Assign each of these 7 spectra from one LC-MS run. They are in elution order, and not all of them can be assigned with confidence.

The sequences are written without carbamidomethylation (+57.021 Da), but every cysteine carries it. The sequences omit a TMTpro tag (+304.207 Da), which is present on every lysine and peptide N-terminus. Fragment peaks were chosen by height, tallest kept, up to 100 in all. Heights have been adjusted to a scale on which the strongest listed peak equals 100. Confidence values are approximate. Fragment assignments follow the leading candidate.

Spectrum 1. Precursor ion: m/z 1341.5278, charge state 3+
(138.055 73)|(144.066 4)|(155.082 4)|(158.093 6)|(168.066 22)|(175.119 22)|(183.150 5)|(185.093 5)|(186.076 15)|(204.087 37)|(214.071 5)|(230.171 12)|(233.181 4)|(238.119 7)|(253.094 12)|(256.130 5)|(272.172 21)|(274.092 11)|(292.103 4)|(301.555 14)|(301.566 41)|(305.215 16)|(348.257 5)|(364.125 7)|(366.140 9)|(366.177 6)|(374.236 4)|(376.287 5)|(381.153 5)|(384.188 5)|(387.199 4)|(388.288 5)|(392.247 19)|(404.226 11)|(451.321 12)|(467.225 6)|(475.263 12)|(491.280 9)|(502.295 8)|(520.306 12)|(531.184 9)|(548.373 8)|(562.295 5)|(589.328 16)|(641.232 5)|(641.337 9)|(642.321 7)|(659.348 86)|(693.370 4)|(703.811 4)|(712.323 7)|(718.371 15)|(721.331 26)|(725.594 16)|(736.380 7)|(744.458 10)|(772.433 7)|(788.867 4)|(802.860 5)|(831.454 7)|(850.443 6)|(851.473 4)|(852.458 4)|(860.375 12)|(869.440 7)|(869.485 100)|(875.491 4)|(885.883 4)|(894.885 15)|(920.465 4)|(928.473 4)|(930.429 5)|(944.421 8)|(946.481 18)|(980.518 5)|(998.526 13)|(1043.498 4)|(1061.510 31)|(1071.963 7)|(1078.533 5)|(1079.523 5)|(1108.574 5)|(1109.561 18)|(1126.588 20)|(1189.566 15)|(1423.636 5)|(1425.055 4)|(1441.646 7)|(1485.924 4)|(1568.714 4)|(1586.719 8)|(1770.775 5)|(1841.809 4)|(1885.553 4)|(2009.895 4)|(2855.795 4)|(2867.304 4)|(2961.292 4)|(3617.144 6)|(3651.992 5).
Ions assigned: [(175.119, "y1"), (404.226, "y4"), (475.263, "y5"), (562.295, "y6"), (659.348, "y7"), (772.433, "y8"), (869.485, "y9"), (998.526, "y10"), (1126.588, "y11"), (1586.719, "y15"), (392.247, "b1"), (520.306, "b2"), (158.093, "y1-NH3"), (387.199, "y4-NH3"), (641.337, "y7-H2O"), (642.321, "y7-NH3"), (851.473, "y9-H2O"), (852.458, "y9-NH3"), (980.518, "y10-H2O"), (1108.574, "y11-H2O"), (1109.561, "y11-NH3"), (1568.714, "y15-H2O"), (1770.775, "y17-H3PO4"), (1841.809, "y18-H3PO4"), (502.295, "b2-H2O"), (589.328, "b3-H3PO4"), (718.371, "b4-H3PO4"), (831.454, "b5-H3PO4"), (946.481, "b6-H3PO4"), (1061.510, "b7-H3PO4"), (1189.566, "b8-H3PO4"), (1441.646, "b10-H3PO4"), (721.331, "b10-H3PO4^2"), (802.860, "b11-H3PO4^2"), (860.375, "b12-H3PO4^2"), (185.093, "int PS"), (238.119, "int PSA-H2O"), (253.094, "int HD"), (256.130, "int PSA"), (381.153, "int DQH"), (384.188, "int PSAGA"), (531.184, "int HDYD"), (305.215, "whole tag")]
Assignment: SQS(+79.97)ELDDQHDYDS(+79.97)VAS(+79.97)DEDTDQEPLPSAGATR
Est. probability: 70%
Close rivals: SQS(+79.97)ELDDQHDYDS(+79.97)VASDEDT(+79.97)DQEPLPSAGATR 25%
The fragments leave the site open.
Observed mass: 4021.562 Da

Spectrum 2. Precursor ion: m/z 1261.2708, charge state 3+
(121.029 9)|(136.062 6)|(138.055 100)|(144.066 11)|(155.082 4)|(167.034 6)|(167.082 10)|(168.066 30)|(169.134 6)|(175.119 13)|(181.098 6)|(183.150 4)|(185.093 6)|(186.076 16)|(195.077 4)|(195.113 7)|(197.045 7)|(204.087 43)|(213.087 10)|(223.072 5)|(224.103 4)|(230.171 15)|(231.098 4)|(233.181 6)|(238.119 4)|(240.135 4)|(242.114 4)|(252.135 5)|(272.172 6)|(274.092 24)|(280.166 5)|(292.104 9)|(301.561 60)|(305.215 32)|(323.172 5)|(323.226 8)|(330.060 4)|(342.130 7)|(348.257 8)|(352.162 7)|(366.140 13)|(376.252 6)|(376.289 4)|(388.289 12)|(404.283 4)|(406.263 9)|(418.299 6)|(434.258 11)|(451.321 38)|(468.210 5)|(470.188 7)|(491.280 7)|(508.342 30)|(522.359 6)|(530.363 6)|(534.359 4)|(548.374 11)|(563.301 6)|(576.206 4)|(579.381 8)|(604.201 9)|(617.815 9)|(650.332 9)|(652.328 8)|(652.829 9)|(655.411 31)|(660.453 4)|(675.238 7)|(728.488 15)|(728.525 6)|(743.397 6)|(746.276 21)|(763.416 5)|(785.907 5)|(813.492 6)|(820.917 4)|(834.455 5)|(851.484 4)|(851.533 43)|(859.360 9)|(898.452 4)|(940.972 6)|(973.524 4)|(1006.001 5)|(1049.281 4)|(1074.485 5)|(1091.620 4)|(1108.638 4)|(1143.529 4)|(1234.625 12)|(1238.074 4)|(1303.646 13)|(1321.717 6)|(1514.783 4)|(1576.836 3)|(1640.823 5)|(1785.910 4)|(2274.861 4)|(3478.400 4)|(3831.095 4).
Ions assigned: [(451.321, "y1"), (508.342, "y2"), (655.411, "y3"), (851.533, "y5"), (1108.638, "y7"), (434.258, "b1"), (563.301, "b2"), (650.332, "b3"), (763.416, "b4"), (834.455, "b5"), (1234.625, "b8"), (617.815, "b8^2"), (973.524, "b6-NH3"), (1303.646, "b9-H3PO4"), (652.328, "b9-H3PO4^2"), (785.907, "b12-H3PO4^2"), (406.263, "a1"), (224.103, "int PGS-H2O"), (242.114, "int PGS"), (342.130, "int PDE"), (468.210, "int PGTPD"), (470.188, "int PDEQ"), (305.215, "whole tag"), (652.829, "b9-H3PO4^2 M+1")]
Assignment: EESLAREDS(+79.97)PLGS(+79.97)PGSQPGTPDEQPVFGK selected as M+2
Est. probability: 50%
Close rivals: EESLAREDS(+79.97)PLGSPGSQPGT(+79.97)PDEQPVFGK selected as M+2 25%; EESLAREDS(+79.97)PLGSPGS(+79.97)QPGTPDEQPVFGK selected as M+2 15%
The fragments leave the site open.
Observed mass: 3780.791 Da (M+2 peak)

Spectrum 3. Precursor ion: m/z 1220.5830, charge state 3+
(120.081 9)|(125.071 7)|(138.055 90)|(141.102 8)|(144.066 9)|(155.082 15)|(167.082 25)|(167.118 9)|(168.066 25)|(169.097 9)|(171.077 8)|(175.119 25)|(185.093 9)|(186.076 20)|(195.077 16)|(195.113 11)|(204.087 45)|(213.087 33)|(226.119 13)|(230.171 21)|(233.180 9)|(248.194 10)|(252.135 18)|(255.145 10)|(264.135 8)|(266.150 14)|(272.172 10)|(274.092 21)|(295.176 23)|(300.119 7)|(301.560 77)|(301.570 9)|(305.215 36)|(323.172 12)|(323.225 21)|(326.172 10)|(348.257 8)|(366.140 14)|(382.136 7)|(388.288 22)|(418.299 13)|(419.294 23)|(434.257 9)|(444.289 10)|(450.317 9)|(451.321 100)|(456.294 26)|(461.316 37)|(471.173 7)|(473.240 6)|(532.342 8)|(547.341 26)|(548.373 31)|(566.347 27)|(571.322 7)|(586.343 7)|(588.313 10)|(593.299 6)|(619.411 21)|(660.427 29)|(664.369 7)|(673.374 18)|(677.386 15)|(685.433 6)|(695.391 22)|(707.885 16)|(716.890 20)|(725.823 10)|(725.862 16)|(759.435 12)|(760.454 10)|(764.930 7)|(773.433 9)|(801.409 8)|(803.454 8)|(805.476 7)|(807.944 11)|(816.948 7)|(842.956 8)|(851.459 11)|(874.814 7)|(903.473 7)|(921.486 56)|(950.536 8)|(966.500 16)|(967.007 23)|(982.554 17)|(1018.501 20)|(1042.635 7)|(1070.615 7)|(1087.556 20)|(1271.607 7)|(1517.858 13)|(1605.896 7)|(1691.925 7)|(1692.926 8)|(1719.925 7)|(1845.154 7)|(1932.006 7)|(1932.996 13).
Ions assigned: [(451.321, "y1"), (566.347, "y2"), (695.391, "y3"), (921.486, "y5"), (461.316, "b1"), (586.343, "b8^2"), (673.374, "b10^2"), (716.890, "b11^2"), (773.433, "b12^2"), (816.948, "b13^2"), (1719.925, "b14"), (1932.006, "b16"), (966.500, "b16^2"), (677.386, "y3-H2O"), (903.473, "y5-H2O"), (1087.556, "y7-H3PO4"), (664.369, "b10-H2O^2"), (707.885, "b11-H2O^2"), (807.944, "b13-H2O^2"), (851.459, "b14-H2O^2"), (1691.925, "a14"), (300.119, "int SPD"), (326.172, "int PDI"), (471.173, "int PEED"), (473.240, "int PDIF"), (120.081, "imm(F)"), (305.215, "whole tag"), (967.007, "b16^2 M+1"), (1692.926, "a14 M+1"), (1932.996, "b16 M+1")]
Assignment: RPPSQSLTSSSLSSPDIFDS(+79.97)PS(+79.97)PEEDK selected as M+1
Est. probability: 98%
Modified residues: phosphorylation on S20 and phosphorylation on S22 | Elemental formula: C138[13C]14H244N34[15N]4O61P2 | Monoisotopic mass: 3657.6985 Da | Observed mass: 3658.727 Da (M+1 peak)

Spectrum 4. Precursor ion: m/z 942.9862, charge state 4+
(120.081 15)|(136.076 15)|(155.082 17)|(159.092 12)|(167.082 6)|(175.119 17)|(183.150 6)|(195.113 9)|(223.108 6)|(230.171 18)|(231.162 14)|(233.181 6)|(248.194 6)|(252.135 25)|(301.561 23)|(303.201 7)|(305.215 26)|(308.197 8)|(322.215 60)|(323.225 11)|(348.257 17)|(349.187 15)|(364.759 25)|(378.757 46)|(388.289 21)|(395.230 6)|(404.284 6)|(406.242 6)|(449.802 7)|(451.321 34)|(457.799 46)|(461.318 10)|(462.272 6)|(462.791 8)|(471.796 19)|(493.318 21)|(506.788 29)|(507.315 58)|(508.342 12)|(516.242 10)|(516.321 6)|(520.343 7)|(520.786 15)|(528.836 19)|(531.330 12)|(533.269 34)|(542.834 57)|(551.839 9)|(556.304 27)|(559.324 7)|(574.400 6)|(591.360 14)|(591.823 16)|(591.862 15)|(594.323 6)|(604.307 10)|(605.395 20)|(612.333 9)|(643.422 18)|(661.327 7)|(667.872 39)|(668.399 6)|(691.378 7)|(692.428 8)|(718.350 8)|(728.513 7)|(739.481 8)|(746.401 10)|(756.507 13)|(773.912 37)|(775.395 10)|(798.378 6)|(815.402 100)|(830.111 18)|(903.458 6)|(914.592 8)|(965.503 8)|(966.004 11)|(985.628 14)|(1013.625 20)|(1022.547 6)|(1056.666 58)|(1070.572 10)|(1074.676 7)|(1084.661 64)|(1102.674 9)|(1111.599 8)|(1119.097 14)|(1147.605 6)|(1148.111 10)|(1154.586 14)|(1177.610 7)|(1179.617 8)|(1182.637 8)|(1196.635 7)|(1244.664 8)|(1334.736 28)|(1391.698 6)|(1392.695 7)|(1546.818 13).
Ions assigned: [(175.119, "y1"), (349.187, "y3"), (533.269, "y5"), (604.307, "y6"), (661.327, "y7"), (718.350, "y8"), (815.402, "y9"), (1334.736, "y11"), (667.872, "y11^2"), (1546.818, "y13"), (773.912, "y13^2"), (461.318, "b1"), (231.162, "b1^2"), (574.400, "b2"), (520.786, "b5^2"), (1111.599, "b6"), (556.304, "b6^2"), (1182.637, "b7"), (591.823, "b7^2"), (516.242, "y5-NH3"), (798.378, "y9-NH3"), (965.503, "y18-H3PO4^2"), (1070.572, "y20-H3PO4^2"), (1119.097, "y21-H3PO4^2"), (1147.605, "y22-H3PO4^2"), (1244.664, "y24-H3PO4^2"), (643.422, "b3-H3PO4"), (322.215, "b3-H3PO4^2"), (756.507, "b4-H3PO4"), (378.757, "b4-H3PO4^2"), (1022.547, "b5-H2O"), (471.796, "b5-H3PO4^2"), (1013.625, "b6-H3PO4"), (507.315, "b6-H3PO4^2"), (1084.661, "b7-H3PO4"), (542.834, "b7-H3PO4^2"), (591.360, "b8-H3PO4^2"), (668.399, "b10-H3PO4^2"), (155.082, "int PG"), (195.113, "int PP"), (252.135, "int PPG"), (308.197, "int PPL"), (395.230, "int PPLS"), (462.272, "int PGPPL"), (520.343, "int SK"), (559.324, "int PPGPPL"), (159.092, "imm(W)"), (305.215, "whole tag"), (591.862, "b8-H3PO4^2 M+1"), (966.004, "y18-H3PO4^2 M+1"), (1148.111, "y22-H3PO4^2 M+1")]
Assignment: RLS(+79.97)LWAAPPGPPLSGGLS(+79.97)PDSKPGGAPSSSR selected as M+1
Est. probability: 90%
Close rivals: RLS(+79.97)LWAAPPGPPLS(+79.97)GGLSPDSKPGGAPSSSR selected as M+1 10%
The fragments leave the site open.
Modified residues: phosphorylation on S3 and phosphorylation on S18 | Elemental formula: C148[13C]14H263N41[15N]4O53P2 | Monoisotopic mass: 3766.9094 Da | Observed mass: 3767.916 Da (M+1 peak)

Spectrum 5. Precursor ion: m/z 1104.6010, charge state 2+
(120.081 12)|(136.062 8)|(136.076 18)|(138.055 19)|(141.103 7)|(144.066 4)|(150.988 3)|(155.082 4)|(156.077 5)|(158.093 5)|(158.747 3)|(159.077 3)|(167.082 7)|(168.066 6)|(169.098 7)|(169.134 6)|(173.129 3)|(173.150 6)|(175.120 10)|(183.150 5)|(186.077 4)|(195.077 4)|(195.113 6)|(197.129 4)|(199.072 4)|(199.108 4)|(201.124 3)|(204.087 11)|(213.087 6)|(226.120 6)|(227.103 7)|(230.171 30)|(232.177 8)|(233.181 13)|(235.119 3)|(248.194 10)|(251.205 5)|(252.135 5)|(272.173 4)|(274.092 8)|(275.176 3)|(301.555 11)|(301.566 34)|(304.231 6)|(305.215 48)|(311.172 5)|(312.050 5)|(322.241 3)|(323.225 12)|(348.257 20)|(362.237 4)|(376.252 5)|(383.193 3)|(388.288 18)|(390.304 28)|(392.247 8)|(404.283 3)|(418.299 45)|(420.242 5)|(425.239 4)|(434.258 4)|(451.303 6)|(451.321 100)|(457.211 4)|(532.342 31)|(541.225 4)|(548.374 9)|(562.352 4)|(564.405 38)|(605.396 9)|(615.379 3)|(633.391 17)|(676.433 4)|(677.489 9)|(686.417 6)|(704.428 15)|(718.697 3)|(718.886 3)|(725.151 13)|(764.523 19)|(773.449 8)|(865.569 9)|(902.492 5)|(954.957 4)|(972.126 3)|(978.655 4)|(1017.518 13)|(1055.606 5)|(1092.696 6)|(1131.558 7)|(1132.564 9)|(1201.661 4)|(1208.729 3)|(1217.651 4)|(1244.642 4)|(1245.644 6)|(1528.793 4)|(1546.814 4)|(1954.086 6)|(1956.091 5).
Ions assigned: [(451.321, "y1"), (564.405, "y2"), (677.489, "y3"), (764.523, "y4"), (865.569, "y5"), (978.655, "y6"), (1092.696, "y7"), (418.299, "b1"), (532.342, "b2"), (633.391, "b3"), (704.428, "b4"), (615.379, "b3-H2O"), (686.417, "b4-H2O"), (773.449, "b5-H3PO4"), (902.492, "b6-H3PO4"), (1017.518, "b7-H3PO4"), (1131.558, "b8-H3PO4"), (1244.642, "b9-H3PO4"), (390.304, "a1"), (605.396, "a3"), (676.433, "a4"), (305.215, "whole tag"), (1132.564, "b8-H3PO4 M+1"), (1245.644, "b9-H3PO4 M+1")]
Assignment: LNTAS(+79.97)EDNLTSLLK selected as M+1
Est. probability: 99%
Modified residues: phosphorylation on S5 | Elemental formula: C80[13C]14H162N19[15N]4O34P | Monoisotopic mass: 2206.1743 Da | Observed mass: 2207.187 Da (M+1 peak)

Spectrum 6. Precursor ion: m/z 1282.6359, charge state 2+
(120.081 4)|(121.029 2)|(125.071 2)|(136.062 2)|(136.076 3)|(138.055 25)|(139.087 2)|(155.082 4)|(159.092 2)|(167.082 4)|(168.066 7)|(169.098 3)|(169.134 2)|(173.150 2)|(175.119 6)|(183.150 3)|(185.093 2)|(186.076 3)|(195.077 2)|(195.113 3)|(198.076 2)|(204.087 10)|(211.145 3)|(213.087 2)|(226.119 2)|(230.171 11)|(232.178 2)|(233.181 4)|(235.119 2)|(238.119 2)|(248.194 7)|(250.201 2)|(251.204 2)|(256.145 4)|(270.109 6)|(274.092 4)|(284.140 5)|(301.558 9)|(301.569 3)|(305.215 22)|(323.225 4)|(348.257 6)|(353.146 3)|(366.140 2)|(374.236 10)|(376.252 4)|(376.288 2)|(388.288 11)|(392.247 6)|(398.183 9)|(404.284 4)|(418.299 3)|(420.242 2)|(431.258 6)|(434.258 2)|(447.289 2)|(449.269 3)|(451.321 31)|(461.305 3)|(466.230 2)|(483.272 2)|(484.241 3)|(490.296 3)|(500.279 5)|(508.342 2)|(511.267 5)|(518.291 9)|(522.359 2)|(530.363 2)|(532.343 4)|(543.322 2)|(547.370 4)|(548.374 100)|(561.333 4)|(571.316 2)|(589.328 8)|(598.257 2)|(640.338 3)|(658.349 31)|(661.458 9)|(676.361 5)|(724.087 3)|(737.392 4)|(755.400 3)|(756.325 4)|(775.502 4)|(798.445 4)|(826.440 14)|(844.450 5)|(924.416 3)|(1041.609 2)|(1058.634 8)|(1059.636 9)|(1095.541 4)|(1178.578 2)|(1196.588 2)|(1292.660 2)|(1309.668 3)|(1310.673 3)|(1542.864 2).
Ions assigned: [(451.321, "y1"), (548.374, "y2"), (661.458, "y3"), (775.502, "y4"), (1058.634, "y6"), (392.247, "b1"), (449.269, "b2"), (530.363, "y2-H2O"), (1041.609, "y6-NH3"), (431.258, "b2-H2O"), (518.291, "b3-H3PO4"), (598.257, "b3-H2O"), (589.328, "b4-H3PO4"), (676.361, "b5-H3PO4"), (756.325, "b5-H2O"), (844.450, "b7-H3PO4"), (924.416, "b7-H2O"), (226.119, "int APG"), (270.109, "int PGD"), (398.183, "int PWN"), (511.267, "int LPWN"), (159.092, "imm(W)"), (305.215, "whole tag"), (1059.636, "y6 M+1")]
Assignment: SGS(+79.97)ASPAPGDT(+79.97)LPWNLPK selected as M+1
Est. probability: 80%
Close rivals: S(+79.97)GSASPAPGDT(+79.97)LPWNLPK selected as M+1 10%
The fragments leave the site open.
Observed mass: 2563.257 Da (M+1 peak)

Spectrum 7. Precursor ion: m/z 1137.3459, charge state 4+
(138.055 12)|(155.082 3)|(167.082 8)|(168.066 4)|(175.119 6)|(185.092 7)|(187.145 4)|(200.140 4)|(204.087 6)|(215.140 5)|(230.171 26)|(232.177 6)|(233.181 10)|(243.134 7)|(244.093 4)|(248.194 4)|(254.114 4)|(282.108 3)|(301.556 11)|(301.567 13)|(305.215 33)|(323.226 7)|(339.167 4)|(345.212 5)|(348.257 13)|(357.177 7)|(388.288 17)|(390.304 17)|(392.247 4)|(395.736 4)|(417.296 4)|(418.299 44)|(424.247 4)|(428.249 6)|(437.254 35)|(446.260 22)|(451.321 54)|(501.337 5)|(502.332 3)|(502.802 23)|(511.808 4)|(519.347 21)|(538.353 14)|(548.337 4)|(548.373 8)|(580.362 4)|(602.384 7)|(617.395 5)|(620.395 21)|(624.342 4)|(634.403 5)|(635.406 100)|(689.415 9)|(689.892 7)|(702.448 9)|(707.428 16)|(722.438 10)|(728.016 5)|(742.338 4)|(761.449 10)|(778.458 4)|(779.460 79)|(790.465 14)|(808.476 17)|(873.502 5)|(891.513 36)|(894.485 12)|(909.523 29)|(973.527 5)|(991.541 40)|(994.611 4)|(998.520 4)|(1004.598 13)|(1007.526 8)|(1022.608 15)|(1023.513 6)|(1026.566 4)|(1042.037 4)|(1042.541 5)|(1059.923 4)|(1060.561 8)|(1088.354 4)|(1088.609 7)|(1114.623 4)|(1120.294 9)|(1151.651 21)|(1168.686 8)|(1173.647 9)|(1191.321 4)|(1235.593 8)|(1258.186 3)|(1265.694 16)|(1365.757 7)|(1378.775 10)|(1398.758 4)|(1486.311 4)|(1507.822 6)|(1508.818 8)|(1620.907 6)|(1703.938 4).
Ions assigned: [(451.321, "y1"), (538.353, "y2"), (635.406, "y3"), (722.438, "y4"), (779.460, "y5"), (894.485, "y6"), (991.541, "y7"), (418.299, "b1"), (519.347, "b2"), (620.395, "b3"), (707.428, "b4"), (808.476, "b5"), (909.523, "b6"), (1022.608, "b7"), (1151.651, "b8"), (1265.694, "b9"), (1378.775, "b10"), (1507.822, "b11"), (1620.907, "b12"), (617.395, "y3-H2O"), (761.449, "y5-H2O"), (973.527, "y7-H2O"), (1060.561, "y8-H3PO4"), (1173.647, "y9-H3PO4"), (1007.526, "y16-H3PO4^2"), (501.337, "b2-H2O"), (602.384, "b3-H2O"), (689.415, "b4-H2O"), (790.465, "b5-H2O"), (891.513, "b6-H2O"), (1004.598, "b7-H2O"), (1703.938, "b13-H2O"), (1168.686, "b16-H3PO4^2"), (390.304, "a1"), (994.611, "a7"), (167.082, "int SP-H2O"), (185.092, "int SP"), (187.145, "int TI-CO"), (215.140, "int TI"), (243.134, "int IE"), (244.093, "int EN"), (339.167, "int IEN-H2O"), (357.177, "int IEN"), (742.338, "int PERTEE"), (305.215, "whole tag"), (1508.818, "b11 M+1")]
Assignment: LTTSTTIENIEITIKS(+79.97)PERTEEVLS(+79.97)PDGSPSK selected as M+1
Est. probability: 90%
Close rivals: LTTSTTIENIEIT(+79.97)IKSPERTEEVLS(+79.97)PDGSPSK selected as M+1 10%
The fragments leave the site open.
Modified residues: phosphorylation on S16 and phosphorylation on S25 | Elemental formula: C172[13C]21H327N41[15N]6O72P2 | Monoisotopic mass: 4544.3373 Da | Observed mass: 4545.354 Da (M+1 peak)

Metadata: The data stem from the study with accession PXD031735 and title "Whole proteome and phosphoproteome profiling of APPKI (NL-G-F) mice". The specimen is from Mus musculus. Recorded for this sample: material: brain. Protease for the digest: trypsin. Data were collected with HCD fragmentation on Q Exactive HF.